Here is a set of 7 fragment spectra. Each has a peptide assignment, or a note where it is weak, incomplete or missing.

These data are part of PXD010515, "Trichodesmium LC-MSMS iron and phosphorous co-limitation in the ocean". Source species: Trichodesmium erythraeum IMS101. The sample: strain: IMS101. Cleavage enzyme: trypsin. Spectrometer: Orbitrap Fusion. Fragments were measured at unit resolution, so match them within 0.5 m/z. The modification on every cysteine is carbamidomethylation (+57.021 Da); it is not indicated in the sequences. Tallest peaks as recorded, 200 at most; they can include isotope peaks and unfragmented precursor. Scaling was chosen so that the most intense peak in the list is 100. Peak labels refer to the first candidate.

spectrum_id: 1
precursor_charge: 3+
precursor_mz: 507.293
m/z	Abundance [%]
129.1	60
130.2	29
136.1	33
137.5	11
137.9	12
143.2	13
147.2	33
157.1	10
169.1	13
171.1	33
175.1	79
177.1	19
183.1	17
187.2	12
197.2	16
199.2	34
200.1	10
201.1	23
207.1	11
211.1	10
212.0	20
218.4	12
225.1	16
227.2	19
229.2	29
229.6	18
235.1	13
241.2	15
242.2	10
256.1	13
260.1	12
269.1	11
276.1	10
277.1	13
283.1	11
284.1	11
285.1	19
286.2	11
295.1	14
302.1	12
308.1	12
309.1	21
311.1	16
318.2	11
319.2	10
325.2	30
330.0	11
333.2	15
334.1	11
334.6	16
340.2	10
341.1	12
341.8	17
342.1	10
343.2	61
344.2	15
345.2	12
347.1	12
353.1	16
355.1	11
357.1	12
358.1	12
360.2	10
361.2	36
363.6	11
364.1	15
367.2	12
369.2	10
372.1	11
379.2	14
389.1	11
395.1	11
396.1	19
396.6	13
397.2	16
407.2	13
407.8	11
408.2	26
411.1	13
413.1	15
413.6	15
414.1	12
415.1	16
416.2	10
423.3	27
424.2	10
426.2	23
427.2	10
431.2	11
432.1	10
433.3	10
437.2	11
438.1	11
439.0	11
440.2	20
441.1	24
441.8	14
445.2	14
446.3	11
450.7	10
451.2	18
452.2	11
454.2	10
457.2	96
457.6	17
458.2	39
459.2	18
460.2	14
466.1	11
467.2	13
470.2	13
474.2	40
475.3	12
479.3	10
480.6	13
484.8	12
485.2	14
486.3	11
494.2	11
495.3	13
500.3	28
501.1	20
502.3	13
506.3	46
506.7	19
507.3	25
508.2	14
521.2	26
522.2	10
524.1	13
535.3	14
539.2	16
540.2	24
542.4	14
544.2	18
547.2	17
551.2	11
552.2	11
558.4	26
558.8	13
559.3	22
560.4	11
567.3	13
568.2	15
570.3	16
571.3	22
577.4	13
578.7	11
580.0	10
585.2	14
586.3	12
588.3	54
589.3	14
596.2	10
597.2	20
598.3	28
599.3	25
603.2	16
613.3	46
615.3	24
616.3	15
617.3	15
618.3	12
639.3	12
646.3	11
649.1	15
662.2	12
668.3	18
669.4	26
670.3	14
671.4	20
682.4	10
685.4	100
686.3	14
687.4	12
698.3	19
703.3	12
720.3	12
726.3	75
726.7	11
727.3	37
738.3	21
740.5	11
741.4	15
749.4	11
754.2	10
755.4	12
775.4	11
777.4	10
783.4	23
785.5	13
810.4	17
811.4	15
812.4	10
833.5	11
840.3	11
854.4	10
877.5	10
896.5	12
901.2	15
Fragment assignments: -
Hits: none found

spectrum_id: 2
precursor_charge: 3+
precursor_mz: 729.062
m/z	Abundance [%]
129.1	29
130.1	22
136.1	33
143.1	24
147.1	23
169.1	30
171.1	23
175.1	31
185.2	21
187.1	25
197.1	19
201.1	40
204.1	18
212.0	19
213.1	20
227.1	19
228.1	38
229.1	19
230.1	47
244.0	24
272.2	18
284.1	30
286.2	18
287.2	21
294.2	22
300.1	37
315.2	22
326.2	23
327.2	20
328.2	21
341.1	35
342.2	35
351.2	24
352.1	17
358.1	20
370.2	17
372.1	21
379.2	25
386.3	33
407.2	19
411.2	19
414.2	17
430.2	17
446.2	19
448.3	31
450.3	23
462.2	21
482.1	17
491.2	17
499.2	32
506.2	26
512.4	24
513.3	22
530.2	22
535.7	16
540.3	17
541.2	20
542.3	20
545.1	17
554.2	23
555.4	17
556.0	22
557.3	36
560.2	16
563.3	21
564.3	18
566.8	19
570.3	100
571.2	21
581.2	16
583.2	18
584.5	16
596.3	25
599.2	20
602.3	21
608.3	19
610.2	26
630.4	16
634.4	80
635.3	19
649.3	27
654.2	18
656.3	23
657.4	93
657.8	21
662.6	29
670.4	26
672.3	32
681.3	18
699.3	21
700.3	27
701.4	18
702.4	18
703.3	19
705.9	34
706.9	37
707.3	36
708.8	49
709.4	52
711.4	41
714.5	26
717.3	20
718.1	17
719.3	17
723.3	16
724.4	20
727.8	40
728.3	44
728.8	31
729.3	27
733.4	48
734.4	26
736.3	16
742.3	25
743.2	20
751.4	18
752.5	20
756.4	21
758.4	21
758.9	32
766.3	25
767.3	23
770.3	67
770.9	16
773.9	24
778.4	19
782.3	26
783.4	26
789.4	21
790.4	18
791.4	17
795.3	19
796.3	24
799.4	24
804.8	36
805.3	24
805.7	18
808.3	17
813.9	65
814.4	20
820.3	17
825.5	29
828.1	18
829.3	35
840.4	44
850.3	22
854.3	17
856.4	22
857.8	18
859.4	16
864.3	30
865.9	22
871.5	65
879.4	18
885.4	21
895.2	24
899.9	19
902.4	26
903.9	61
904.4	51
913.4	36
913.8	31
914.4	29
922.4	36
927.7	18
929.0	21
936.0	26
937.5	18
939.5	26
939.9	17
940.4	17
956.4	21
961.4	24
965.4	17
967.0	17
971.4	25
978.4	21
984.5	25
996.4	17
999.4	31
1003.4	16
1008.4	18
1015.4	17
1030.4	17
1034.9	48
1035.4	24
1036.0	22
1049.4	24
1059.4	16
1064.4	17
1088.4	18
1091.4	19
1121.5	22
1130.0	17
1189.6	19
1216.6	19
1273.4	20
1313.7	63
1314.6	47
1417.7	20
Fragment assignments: -
Hits: unknown

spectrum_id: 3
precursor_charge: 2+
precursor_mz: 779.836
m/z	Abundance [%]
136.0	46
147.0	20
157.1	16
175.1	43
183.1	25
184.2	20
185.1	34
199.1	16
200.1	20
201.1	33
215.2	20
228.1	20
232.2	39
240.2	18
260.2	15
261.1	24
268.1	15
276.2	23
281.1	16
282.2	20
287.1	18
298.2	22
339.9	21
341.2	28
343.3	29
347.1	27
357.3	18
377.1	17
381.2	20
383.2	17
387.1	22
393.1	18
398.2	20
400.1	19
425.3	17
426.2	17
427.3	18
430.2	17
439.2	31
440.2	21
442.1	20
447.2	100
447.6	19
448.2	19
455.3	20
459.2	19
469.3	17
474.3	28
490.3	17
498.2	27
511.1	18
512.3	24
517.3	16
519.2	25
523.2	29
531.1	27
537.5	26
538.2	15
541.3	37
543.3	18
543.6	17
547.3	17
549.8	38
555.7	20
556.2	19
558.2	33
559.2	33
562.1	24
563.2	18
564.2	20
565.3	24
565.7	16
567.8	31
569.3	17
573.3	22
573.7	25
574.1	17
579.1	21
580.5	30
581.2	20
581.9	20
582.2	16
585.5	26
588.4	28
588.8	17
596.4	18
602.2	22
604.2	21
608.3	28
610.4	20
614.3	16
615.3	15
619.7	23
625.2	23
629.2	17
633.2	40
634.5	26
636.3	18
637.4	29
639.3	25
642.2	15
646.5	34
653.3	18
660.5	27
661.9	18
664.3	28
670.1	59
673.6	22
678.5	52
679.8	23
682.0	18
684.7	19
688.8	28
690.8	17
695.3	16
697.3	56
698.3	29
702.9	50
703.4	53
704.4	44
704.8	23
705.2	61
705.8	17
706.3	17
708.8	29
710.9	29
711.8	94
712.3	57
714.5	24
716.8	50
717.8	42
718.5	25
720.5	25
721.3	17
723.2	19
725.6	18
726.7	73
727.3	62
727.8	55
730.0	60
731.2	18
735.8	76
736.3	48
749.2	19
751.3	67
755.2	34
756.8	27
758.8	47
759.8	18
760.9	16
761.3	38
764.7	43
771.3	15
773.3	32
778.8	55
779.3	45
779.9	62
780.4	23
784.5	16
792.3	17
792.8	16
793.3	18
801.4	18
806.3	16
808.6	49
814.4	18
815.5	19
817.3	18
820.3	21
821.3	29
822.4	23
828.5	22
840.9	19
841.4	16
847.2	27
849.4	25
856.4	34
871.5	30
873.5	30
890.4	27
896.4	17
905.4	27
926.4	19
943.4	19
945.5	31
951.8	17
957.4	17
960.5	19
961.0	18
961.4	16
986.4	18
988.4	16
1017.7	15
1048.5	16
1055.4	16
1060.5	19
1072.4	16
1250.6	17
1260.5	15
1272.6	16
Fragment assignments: -
Hits: not identified

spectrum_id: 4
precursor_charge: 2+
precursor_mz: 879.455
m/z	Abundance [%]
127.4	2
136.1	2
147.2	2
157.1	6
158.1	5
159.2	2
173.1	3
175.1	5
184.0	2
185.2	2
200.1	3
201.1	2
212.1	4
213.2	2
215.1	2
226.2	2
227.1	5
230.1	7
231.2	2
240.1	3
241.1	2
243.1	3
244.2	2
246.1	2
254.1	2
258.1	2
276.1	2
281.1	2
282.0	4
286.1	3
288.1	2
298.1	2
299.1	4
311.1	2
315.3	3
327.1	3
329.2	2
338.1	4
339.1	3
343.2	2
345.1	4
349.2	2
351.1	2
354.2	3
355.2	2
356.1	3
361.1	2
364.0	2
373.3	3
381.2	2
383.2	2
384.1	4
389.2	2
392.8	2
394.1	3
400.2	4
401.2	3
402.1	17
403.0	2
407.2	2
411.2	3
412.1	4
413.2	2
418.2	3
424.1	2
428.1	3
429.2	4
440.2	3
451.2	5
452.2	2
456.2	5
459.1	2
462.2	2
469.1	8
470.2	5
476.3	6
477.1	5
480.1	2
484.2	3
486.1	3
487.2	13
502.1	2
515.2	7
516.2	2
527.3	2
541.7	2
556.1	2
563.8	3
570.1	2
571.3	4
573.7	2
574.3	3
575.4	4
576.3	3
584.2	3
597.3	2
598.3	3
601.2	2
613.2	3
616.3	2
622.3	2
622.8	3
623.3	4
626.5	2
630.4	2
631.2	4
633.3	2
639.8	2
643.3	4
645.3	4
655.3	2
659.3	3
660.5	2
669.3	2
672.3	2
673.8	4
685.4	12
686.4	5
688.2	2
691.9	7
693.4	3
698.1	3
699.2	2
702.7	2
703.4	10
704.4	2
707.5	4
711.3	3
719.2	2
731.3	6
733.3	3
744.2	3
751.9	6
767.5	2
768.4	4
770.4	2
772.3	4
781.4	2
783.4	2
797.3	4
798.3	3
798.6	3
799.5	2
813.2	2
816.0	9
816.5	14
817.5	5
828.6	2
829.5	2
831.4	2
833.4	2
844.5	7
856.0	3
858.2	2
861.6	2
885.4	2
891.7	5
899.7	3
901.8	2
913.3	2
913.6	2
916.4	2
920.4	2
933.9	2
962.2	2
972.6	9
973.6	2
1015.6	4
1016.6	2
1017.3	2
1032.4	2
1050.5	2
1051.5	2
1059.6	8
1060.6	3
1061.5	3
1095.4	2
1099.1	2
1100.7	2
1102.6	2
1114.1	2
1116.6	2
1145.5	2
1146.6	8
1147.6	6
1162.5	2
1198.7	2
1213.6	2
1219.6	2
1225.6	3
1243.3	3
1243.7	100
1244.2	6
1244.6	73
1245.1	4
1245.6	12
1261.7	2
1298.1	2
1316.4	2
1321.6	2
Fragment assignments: -
Hits: unknown

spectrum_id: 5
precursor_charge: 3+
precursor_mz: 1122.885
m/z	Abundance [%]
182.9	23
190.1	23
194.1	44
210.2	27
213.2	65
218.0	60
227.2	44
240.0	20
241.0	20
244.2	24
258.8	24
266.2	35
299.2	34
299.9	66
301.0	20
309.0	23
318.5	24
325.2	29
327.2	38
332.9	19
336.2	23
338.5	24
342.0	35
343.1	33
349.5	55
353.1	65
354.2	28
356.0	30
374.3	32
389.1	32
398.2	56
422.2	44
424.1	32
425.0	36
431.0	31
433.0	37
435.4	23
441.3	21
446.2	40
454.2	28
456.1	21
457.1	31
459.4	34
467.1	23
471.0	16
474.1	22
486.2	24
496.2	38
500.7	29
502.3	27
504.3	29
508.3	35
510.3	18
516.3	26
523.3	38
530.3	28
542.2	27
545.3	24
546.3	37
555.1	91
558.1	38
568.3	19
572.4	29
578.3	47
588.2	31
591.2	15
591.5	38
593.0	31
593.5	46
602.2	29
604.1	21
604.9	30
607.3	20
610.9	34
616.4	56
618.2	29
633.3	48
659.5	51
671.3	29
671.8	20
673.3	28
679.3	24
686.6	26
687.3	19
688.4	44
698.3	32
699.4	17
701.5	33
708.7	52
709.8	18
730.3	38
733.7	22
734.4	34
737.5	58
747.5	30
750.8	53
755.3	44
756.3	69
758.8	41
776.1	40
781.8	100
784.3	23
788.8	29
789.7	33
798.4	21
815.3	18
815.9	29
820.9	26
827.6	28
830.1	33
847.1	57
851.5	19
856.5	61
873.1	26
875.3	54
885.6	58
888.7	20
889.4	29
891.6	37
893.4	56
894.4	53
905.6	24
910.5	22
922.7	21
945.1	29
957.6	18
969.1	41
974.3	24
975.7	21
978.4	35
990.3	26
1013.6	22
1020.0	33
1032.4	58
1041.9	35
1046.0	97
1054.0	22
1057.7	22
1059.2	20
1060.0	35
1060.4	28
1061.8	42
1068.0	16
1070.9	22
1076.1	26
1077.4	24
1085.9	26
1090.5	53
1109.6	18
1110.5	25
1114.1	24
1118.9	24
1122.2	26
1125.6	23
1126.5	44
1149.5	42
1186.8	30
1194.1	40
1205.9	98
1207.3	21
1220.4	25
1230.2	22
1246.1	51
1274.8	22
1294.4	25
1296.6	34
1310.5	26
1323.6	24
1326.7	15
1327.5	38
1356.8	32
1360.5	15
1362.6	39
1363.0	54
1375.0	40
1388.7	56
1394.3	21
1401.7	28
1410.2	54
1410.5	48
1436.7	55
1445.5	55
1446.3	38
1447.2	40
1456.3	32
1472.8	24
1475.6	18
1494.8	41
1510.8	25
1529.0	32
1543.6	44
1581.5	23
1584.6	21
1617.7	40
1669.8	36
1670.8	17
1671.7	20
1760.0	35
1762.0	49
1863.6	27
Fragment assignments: -
Hits: no confident match

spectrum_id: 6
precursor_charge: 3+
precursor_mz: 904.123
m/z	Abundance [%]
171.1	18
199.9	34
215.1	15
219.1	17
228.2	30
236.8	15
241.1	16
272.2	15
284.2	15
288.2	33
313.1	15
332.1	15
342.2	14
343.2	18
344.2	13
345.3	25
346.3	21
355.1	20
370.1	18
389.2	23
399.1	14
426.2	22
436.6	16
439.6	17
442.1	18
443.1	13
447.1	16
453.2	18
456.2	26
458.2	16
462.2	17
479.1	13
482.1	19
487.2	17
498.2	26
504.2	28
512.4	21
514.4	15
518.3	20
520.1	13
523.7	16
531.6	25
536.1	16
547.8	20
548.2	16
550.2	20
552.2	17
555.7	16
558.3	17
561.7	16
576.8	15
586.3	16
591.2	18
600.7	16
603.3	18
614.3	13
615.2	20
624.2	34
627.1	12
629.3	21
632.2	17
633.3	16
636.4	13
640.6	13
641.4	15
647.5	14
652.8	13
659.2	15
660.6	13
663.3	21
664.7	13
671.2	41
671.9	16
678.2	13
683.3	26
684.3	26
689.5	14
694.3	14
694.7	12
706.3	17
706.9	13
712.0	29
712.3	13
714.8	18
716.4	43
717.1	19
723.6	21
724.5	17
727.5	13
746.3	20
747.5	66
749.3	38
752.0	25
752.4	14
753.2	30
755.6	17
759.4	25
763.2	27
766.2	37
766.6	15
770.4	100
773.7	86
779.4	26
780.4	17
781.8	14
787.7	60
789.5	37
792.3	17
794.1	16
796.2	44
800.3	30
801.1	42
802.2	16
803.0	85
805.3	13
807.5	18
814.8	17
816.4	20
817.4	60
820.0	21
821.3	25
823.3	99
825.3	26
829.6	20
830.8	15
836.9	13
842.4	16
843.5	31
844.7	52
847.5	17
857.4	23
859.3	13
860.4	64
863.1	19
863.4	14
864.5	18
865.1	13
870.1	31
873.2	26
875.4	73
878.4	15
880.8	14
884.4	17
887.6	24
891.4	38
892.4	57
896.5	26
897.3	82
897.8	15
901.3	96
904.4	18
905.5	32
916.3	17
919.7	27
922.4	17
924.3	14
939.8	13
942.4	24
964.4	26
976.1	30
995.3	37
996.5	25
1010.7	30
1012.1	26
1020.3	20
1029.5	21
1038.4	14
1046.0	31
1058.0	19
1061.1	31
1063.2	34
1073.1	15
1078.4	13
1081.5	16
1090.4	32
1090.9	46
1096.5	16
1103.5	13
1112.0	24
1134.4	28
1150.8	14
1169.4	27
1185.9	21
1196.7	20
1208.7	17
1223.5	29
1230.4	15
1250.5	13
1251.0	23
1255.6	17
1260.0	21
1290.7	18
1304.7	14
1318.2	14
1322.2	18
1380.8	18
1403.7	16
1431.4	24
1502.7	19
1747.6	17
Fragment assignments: -
Hits: no peptide assigned

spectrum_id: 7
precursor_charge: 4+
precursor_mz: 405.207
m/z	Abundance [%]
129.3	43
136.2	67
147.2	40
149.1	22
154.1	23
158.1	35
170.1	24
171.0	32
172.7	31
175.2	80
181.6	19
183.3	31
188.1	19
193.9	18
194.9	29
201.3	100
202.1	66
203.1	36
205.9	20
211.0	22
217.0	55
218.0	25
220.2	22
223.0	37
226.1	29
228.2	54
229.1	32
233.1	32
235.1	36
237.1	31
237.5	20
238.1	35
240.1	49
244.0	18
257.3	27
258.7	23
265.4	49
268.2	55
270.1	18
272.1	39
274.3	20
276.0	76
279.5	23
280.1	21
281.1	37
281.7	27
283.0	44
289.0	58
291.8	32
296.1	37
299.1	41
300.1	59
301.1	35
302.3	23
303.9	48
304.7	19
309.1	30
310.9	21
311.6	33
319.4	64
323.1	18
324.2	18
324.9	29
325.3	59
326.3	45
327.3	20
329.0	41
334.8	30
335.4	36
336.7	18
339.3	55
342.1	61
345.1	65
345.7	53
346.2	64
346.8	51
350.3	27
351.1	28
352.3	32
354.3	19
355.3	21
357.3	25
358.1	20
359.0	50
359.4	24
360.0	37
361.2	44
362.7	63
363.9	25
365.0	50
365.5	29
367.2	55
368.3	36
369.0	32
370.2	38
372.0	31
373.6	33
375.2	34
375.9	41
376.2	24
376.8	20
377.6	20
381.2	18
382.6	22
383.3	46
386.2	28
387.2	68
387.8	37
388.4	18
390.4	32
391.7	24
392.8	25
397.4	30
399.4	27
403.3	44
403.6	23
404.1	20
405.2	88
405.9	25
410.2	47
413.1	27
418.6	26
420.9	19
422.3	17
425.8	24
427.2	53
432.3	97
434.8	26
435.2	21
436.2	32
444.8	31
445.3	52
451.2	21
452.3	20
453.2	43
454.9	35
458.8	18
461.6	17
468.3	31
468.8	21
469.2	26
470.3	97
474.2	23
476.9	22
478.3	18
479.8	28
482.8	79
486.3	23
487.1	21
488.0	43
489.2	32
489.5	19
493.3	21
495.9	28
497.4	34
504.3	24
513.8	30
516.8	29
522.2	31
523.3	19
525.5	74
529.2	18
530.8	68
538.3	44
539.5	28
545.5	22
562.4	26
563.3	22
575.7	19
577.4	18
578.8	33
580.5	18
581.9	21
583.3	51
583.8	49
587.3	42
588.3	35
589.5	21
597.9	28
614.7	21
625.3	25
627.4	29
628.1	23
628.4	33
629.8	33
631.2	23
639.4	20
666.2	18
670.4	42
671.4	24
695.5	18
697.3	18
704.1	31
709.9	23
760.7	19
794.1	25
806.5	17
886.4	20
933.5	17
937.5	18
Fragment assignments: -
Hits: no reliable match